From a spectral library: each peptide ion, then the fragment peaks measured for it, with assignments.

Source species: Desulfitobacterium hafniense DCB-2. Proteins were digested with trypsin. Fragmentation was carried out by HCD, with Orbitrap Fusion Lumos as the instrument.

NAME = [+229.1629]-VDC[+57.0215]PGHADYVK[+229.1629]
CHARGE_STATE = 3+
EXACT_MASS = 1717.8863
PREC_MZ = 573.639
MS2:
* 110.072:727 <imm H>
* 110.076:18
* 116.017:27
* 133.044:25 <imm C(cam)>
* 136.076:53 <imm Y>
* 167.094:28
* 176.161:18
* 181.109:40 <int. HA-CO>
* 188.161:17
* 209.104:76 <int. HA>
* 230.171:253 <cleaved tag>
* 264.147:46
* 292.142:16 <int. PGH>
* 301.246:51 <a1>
* 302.654:17
* 306.121:31
* 324.132:50 <int. HAD>
* 329.241:73 <b1>
* 350.137:20 <int. ADY>
* 376.278:423 <y1>
* 424.179:20
* 425.218:19
* 434.224:466
* 444.269:423 <b2>
* 448.221:195 <b6²⁺>
* 461.295:75
* 469.743:22
* 475.347:277 <y2>
* 478.207:30 <int. PGHAD>
* 481.272:44 <y6²⁺>
* 483.740:46 <b7²⁺>
* 492.264:18
* 513.291:75
* 532.249:21 <b8-H2O²⁺>
* 541.254:246 <b8²⁺>
* 541.755:248 <b8²⁺ isotope>
* 558.310:17 <y8²⁺>
* 558.811:25
* 566.354:24
* 567.971:39
* 576.305:146 <a3>
* 604.300:552 <b3>
* 608.788:30
* 609.290:45
* 610.344:17
* 622.786:22 <b9²⁺>
* 623.287:27 <b9²⁺ isotope>
* 638.239:17
* 638.412:397 <y3>
* 638.827:20
* 701.354:95 <b4>
* 718.381:17
* 730.381:132 <a5>
* 753.440:374 <y4>
* 757.373:25
* 758.375:1000 <b5>
* 781.394:30
* 824.477:394 <y5>
* 834.461:16
* 867.440:22 <a6>
* 895.435:18 <b6>
* 961.537:26 <y6>
* 1018.559:26 <y7>
* 1116.614:17
$$$$
How sure: very high